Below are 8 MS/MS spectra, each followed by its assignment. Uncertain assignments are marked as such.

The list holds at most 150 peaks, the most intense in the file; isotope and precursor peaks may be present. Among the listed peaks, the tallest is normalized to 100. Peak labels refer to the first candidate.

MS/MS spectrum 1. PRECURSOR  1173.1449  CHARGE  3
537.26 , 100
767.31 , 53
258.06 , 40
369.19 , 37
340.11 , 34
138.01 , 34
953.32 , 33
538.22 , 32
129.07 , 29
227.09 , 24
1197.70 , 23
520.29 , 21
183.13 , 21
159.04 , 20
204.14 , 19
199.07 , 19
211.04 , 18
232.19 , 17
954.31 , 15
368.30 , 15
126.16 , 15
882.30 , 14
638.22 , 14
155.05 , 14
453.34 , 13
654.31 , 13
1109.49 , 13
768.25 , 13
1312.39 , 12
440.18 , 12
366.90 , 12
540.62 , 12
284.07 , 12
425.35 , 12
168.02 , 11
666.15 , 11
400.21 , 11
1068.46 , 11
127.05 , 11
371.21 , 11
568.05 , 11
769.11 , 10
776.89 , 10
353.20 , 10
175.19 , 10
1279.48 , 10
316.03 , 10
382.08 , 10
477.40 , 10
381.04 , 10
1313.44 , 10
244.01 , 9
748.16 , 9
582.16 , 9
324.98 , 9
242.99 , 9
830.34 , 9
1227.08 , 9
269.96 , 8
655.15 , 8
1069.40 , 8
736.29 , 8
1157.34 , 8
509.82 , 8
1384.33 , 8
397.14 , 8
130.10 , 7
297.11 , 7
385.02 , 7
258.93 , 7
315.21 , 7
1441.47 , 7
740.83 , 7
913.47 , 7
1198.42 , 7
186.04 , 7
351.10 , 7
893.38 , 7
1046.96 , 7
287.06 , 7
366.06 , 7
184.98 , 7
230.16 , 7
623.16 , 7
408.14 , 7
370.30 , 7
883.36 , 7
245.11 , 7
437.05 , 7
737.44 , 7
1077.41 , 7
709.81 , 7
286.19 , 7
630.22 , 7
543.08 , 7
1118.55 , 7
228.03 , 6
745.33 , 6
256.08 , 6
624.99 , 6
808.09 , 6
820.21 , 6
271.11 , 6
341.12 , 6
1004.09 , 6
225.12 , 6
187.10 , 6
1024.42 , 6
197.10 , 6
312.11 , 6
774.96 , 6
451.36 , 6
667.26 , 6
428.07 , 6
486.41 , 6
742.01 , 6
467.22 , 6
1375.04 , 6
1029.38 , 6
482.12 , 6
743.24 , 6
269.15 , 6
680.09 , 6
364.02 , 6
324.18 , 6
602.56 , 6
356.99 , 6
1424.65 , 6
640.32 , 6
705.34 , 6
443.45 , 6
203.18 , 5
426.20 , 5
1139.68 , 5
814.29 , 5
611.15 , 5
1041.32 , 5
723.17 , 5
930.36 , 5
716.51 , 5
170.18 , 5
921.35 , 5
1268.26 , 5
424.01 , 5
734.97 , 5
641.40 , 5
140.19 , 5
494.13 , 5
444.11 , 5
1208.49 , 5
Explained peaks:
y1	175.19
y2	232.19
y3	369.19
y4	440.18
y5	537.26
y7	767.31
y9	953.32
y9++	477.40
y10	1068.46
y12	1312.39
y13	1441.47
b2	129.07
b3	258.06
b4	371.21
b7	654.31
y5-NH3	520.29
b4-H2O	353.20
a3	230.16
a5	400.21
y8 or b17++	882.30
immonium W	159.04
y3 13C	370.30
y5 13C	538.22
y7 13C	768.25
y9 13C	954.31
y10 13C	1069.40
y12 13C	1313.44
Proposed peptide: GAELGPEPLELS(ph)DSGDDAGWEDEDADTEPAHGR (uncertain, 55%) or GAELGPEPLELSDS(ph)GDDAGWEDEDADTEPAHGR (uncertain, 40%)
From protein: Protein arginine N-methyltransferase 3 (Prmt3, Q922H1) | Taxon: Mus musculus

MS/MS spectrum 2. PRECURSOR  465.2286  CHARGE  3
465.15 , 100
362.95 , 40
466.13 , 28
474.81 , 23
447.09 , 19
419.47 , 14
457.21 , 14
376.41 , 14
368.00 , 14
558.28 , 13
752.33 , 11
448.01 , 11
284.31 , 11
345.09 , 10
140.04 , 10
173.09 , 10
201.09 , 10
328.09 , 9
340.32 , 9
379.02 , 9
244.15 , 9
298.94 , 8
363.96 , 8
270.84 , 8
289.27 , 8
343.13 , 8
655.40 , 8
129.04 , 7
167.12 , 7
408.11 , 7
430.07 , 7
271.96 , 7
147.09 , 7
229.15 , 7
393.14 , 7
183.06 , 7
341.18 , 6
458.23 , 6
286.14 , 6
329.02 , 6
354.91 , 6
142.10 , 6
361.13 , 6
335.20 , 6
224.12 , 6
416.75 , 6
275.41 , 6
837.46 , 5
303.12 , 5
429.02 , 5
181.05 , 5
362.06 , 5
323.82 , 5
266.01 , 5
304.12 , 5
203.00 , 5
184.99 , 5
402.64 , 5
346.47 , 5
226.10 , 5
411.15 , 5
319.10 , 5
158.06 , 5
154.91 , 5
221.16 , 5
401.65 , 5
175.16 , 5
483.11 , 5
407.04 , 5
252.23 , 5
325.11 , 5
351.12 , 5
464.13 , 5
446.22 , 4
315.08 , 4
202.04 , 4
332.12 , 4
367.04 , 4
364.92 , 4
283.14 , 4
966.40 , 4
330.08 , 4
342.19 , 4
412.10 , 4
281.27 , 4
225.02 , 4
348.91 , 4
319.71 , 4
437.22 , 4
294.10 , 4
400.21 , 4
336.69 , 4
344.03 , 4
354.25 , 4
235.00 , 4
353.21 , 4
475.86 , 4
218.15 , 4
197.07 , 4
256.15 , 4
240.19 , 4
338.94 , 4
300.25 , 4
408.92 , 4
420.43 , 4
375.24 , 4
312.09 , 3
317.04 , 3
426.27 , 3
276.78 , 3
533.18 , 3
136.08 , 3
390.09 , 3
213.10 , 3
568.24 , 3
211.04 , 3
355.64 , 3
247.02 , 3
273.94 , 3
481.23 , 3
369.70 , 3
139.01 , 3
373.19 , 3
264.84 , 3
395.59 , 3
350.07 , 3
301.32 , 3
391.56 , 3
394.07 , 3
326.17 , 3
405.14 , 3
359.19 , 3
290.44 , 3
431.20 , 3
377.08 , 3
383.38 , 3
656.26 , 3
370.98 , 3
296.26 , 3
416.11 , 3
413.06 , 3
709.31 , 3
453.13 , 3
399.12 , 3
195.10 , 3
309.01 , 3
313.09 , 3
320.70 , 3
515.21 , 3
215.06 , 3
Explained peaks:
y1	147.09
y2	244.15
y3	400.21
y4	457.21
y5	558.28
y6	655.40
y7-H3PO4++	362.95
y8-H3PO4++	419.47
y6 13C	656.26
Proposed peptide: ETVELS(ph)PTGRPK (probable, 95%)
Formula: C56H97N16O23P | Explained intensity: 12% | Backbone bonds with an ion: 6 of 11 | From protein: Lymphocyte-specific helicase (Hells, Q60848) | Taxon: Mus musculus | Stretches of unproven order: E1-S6

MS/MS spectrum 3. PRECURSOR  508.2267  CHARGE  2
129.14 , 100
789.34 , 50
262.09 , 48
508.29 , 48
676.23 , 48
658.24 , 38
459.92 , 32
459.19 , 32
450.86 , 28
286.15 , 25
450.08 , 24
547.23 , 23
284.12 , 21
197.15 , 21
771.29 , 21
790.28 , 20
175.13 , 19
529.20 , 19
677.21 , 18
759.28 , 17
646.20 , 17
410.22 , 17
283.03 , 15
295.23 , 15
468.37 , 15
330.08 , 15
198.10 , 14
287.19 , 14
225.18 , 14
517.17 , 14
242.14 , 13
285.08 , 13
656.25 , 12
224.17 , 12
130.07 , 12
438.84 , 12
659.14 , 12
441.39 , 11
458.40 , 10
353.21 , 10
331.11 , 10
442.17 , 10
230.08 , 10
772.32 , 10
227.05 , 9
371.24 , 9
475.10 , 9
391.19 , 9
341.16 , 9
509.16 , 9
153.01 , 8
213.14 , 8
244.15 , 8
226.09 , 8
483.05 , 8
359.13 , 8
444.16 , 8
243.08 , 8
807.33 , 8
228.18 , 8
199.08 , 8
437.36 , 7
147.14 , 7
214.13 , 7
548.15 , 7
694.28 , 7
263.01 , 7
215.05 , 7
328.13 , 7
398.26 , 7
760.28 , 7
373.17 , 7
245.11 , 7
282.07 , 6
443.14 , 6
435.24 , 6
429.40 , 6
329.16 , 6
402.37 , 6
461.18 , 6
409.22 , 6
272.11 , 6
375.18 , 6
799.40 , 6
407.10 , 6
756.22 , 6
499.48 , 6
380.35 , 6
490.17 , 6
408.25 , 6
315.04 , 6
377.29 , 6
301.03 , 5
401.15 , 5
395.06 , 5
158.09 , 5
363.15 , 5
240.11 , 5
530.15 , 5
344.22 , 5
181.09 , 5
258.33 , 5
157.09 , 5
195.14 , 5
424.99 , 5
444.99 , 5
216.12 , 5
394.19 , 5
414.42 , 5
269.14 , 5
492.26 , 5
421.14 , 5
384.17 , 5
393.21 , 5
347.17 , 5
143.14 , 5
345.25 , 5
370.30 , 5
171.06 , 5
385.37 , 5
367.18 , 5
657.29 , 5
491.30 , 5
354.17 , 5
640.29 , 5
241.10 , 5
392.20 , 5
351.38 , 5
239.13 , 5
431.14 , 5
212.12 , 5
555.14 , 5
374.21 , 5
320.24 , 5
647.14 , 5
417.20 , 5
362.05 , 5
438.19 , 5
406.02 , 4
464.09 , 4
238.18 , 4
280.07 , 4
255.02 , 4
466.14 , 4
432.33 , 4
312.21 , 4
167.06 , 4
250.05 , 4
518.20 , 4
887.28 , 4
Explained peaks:
y1	175.13
y2	262.09
y3	391.19
b2	242.14
b3	371.24
b4	458.40
y2-H2O	244.15
y5-H3PO4	547.23
y6-H3PO4	676.23
y7-H3PO4	789.34
b2-H2O	224.17
b2-NH3	225.18
b3-H2O	353.21
b6-H3PO4	656.25
parent-H3PO4++	459.19
y5-H3PO4 13C	548.15
b6-H3PO4 13C	657.29
y6-H3PO4 13C	677.21
y7-H3PO4 13C	790.28
Proposed peptide: KLESS(ph)ESR (favoured, 80%) or KLES(ph)SESR (outside chance, 20%)
From protein: Prelamin-A/C (Lmna, P48678) | Taxon: Mus musculus

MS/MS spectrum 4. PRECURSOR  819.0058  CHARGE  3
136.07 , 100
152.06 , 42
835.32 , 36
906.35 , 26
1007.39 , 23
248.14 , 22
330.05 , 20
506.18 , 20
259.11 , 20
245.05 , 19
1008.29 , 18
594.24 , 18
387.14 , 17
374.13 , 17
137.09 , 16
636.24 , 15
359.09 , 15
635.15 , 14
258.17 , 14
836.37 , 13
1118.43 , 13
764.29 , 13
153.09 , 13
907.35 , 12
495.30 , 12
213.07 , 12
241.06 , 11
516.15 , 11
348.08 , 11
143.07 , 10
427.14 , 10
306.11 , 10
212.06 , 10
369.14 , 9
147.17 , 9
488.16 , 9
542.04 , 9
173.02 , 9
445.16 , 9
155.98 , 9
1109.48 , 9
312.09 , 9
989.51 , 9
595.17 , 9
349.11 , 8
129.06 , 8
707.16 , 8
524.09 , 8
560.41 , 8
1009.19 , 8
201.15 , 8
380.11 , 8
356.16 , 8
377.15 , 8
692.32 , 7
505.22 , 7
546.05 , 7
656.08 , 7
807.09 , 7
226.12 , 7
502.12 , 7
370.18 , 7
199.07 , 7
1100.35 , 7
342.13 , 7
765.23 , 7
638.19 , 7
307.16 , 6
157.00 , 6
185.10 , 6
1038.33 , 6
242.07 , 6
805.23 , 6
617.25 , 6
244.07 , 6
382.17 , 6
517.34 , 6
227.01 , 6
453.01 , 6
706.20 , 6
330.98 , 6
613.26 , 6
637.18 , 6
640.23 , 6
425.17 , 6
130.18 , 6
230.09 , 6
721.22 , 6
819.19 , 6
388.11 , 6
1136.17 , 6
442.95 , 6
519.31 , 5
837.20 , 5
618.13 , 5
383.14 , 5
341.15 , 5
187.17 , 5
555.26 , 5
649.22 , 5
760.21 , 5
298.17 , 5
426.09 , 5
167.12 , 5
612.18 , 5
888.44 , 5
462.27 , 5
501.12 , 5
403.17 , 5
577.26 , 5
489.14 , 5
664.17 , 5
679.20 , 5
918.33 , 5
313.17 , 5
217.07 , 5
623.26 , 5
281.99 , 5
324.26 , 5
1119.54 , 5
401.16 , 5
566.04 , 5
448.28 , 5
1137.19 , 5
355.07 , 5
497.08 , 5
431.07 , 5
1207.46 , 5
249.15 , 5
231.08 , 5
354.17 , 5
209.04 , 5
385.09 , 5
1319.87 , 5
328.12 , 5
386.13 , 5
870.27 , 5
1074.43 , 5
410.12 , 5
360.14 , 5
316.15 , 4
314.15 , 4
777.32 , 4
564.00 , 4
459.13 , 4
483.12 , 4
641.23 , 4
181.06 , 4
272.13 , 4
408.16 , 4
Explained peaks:
y1	147.17
y2	248.14
y3	377.15
y4	506.18
y5	635.15
y6	764.29
y7	835.32
y8	906.35
y9	1007.39
b2	143.07
b3	258.17
b4	387.14
b5	516.15
b6	613.26
b12	1207.46
y1-H2O	129.06
y5-H2O	617.25
y10-NH3	1118.43
b4-H2O	369.14
b11-H3PO4	1038.33
b12-H3PO4	1109.48
a4 or y3-H2O	359.09
y4-H2O or a5	488.16
b4 13C	388.11
y6 13C	765.23
y7 13C	836.37
y8 13C	907.35
y9 13C	1008.29
y10-NH3 13C	1119.54
Proposed peptide: AADEEPDS(ph)PSGALQTAAEEEETK (favoured, 75%) or AADEEPDSPS(ph)GALQTAAEEEETK (outside chance, 20%)
From protein: Probable ATP-dependent RNA helicase DDX47 (Ddx47, Q9CWX9) | Taxon: Mus musculus

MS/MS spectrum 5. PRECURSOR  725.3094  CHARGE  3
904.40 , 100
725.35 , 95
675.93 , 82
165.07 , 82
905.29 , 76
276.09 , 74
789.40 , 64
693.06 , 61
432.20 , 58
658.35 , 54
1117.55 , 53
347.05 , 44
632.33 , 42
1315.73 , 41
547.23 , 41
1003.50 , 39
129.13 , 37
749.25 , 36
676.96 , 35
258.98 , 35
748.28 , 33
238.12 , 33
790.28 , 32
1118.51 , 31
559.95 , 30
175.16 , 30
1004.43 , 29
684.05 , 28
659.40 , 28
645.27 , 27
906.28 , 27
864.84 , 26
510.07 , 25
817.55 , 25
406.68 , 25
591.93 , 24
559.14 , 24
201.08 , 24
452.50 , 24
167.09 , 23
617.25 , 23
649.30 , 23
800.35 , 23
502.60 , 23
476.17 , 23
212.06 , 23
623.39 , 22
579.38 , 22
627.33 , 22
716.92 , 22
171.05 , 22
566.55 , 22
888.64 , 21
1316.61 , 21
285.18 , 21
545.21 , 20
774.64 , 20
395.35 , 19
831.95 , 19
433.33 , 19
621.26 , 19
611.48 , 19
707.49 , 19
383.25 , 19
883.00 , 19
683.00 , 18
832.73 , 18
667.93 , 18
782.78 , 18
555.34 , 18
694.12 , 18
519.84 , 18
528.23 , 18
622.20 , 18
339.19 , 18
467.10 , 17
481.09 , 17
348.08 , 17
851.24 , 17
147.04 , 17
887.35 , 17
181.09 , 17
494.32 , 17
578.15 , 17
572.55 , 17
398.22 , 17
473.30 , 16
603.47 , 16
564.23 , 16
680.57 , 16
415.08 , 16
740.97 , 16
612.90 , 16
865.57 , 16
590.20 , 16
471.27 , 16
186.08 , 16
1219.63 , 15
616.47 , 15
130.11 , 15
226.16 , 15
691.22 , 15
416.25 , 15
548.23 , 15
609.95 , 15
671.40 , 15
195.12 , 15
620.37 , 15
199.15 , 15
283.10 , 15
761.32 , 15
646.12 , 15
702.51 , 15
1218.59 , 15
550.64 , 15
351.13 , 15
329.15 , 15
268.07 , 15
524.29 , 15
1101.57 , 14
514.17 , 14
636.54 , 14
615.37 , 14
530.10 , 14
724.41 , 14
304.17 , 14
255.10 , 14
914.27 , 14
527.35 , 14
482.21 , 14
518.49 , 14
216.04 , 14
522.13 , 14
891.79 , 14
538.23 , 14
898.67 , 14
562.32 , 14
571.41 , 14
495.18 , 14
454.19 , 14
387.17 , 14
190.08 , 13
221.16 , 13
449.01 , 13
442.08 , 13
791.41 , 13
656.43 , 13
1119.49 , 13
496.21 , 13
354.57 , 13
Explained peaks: none
Proposed peptide: no reliable match

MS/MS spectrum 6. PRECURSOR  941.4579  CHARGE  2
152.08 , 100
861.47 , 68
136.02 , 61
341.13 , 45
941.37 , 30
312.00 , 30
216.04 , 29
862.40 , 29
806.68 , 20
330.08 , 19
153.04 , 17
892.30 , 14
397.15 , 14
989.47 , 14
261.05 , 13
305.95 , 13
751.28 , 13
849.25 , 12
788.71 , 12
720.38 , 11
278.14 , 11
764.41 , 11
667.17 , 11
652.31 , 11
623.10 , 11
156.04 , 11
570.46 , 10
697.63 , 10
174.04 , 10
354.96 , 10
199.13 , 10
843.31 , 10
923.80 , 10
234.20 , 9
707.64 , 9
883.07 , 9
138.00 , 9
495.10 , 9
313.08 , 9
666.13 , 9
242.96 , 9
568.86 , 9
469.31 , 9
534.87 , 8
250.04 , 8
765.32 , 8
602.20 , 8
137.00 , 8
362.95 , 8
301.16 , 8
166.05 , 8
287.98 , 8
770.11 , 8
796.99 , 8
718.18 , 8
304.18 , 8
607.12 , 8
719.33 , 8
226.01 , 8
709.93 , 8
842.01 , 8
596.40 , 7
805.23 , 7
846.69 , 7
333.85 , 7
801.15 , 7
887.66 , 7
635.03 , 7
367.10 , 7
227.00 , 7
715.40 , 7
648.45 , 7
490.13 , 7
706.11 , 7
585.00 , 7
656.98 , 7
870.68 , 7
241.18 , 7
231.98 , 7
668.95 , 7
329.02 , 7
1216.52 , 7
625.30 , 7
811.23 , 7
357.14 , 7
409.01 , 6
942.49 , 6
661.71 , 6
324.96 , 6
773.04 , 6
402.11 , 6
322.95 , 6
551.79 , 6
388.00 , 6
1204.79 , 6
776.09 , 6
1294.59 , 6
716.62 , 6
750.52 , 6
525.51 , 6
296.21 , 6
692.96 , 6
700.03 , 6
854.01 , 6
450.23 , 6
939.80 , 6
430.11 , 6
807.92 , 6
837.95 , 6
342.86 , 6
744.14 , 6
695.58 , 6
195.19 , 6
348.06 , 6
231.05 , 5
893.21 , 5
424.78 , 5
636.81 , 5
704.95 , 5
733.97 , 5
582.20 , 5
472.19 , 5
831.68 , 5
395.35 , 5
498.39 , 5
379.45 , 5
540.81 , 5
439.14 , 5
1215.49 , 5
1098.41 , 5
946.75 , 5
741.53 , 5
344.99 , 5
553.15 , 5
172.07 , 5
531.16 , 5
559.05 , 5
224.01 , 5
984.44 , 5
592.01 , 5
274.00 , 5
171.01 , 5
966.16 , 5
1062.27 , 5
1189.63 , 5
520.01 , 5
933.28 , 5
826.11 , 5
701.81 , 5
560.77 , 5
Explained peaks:
y3	402.11
y7	764.41
y8	861.47
y9	989.47
b6	667.17
b11	1215.49
b2-NH3	156.04
b7-H3PO4	666.13
b12-H2O	1294.59
a5	472.19
y8 13C	862.40
Proposed peptide: ATPTES(ph)PEKPPPPAVQR (favoured, 65%) or AT(ph)PTESPEKPPPPAVQR (outside chance, 15%) or ATPT(ph)ESPEKPPPPAVQR (outside chance, 15%)
From protein: Uncharacterized protein C1orf198 homolog (Q8C3W1) | Taxon: Mus musculus

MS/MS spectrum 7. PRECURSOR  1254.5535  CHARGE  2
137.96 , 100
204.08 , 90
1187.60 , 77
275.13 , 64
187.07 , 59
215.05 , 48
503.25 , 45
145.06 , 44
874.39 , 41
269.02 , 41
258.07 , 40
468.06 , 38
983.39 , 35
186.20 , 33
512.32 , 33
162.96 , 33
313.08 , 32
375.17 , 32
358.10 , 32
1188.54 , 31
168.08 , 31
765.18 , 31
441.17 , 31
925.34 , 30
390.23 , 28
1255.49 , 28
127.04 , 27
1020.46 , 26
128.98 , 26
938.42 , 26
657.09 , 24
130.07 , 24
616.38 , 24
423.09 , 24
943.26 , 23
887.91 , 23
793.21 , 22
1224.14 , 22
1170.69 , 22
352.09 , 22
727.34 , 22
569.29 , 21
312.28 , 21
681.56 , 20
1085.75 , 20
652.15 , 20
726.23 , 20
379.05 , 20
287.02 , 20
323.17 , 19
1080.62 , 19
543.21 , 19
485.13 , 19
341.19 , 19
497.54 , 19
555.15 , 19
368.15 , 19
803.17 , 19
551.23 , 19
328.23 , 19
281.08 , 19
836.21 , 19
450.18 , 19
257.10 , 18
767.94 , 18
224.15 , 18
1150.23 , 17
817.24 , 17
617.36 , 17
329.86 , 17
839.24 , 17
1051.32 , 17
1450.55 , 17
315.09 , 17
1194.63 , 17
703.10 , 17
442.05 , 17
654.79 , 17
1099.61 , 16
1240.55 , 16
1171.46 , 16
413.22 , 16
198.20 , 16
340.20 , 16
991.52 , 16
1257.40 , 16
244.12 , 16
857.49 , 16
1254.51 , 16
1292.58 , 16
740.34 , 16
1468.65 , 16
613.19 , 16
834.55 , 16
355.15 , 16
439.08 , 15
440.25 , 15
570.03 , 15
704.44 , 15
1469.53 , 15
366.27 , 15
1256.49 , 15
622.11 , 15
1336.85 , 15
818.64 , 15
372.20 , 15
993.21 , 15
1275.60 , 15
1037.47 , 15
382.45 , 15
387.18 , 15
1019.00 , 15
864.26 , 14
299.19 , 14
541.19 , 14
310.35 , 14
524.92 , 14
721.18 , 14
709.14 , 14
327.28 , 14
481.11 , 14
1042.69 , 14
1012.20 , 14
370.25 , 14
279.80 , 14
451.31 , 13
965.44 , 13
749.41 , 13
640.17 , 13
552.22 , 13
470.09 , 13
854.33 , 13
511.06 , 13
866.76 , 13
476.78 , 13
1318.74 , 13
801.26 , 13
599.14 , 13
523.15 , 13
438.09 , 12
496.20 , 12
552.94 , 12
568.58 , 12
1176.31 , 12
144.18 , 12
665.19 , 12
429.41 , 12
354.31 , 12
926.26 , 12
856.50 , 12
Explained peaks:
y2	275.13
y3	390.23
y4	503.25
y5	616.38
y8	874.39
y11	1187.60
y13	1468.65
y18++	983.39
b4	287.02
b5	358.10
b7	543.21
y2-H2O	257.10
y2-NH3	258.07
y3-H2O	372.20
y13-H2O	1450.55
b4-H2O	269.02
b5-H2O	340.20
b8-NH3	613.19
b9-NH3	727.34
b10-H2O	854.33
b11-H2O	925.34
b11-H2O 13C	926.26
y11 13C	1188.54
y13 13C	1469.53
Proposed peptide: AAGSAQGSNQAPNS(ph)PSEGNSLLDQK (probable, 95%)
Formula: C97H159N32O44P | Explained intensity: 22% | Backbone bonds with an ion: 10 of 24 | From protein: Cingulin-like protein 1 (Cgnl1, Q6AW69) | Taxon: Mus musculus | Stretches of unproven order: A1-S4, Q6-G7, S8-P12, N13-S14, P15-E17, G18-S20, Q24-K25

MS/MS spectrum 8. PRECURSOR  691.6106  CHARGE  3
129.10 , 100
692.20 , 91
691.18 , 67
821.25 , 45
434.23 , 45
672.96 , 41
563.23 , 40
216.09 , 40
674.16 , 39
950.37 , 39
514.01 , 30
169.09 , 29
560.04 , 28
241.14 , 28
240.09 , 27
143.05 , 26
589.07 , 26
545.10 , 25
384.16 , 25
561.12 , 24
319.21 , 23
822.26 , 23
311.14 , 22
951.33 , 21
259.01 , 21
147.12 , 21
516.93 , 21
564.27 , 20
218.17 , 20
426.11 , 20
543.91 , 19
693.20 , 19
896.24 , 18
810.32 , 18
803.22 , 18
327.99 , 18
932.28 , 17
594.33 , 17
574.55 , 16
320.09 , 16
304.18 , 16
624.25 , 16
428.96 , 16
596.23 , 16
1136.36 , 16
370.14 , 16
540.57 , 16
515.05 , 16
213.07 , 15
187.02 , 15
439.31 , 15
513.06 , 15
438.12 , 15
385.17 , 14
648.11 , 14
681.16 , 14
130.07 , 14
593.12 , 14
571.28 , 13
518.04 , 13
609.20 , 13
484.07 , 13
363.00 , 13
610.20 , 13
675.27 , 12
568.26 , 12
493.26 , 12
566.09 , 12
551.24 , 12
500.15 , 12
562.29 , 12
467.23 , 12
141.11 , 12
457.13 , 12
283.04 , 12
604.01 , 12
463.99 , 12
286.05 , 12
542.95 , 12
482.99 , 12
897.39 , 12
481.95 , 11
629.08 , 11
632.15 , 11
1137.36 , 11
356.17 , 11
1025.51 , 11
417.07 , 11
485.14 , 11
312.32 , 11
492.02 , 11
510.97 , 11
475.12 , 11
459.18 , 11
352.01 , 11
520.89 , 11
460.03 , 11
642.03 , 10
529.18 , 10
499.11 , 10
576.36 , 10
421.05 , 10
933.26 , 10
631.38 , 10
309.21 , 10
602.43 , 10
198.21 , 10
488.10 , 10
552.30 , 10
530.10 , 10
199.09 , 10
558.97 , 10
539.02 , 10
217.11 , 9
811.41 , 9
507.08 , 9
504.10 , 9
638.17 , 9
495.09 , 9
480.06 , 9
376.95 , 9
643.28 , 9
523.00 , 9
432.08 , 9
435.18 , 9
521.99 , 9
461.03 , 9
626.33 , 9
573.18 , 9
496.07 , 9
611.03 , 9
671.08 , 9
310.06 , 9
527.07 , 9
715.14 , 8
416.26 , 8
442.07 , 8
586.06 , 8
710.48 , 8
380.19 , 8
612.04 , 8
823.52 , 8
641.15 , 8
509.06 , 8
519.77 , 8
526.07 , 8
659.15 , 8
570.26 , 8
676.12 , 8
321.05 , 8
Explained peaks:
y1	147.12
y2	218.17
y3	319.21
y4	434.23
y5	563.23
y7	821.25
y8	950.37
y10	1136.36
b2	216.09
b4	384.16
b6	526.07
y1-H2O	129.10
b7-NH3 or y11-H2O++	624.25
parent-H3PO4+++	659.15
y4 13C	435.18
y7 13C	822.26
y8 13C	951.33
y10 13C	1137.36
Proposed peptide: SKPAAADS(ph)EGEEEEEDTAK (probable, 85%) or S(ph)KPAAADSEGEEEEEDTAK (outside chance, 15%)
Formula: C79H126N21O42P | Explained intensity: 21% | Backbone bonds with an ion: 11 of 18 | From protein: ATP-binding cassette sub-family F member 1 (Abcf1, Q6P542) | Taxon: Mus musculus | Stretches of unproven order: S1-K2, P3-A4, D7-E9, G10-E11

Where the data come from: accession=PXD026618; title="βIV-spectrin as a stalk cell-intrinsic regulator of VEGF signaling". The sample was sourced from Mus musculus. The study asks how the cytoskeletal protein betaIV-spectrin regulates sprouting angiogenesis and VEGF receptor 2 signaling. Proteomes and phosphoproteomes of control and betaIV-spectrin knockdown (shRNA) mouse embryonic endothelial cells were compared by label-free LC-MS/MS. Instrument: Orbitrap Fusion Lumos. MS2 resolution: low (0.5 m/z tolerance).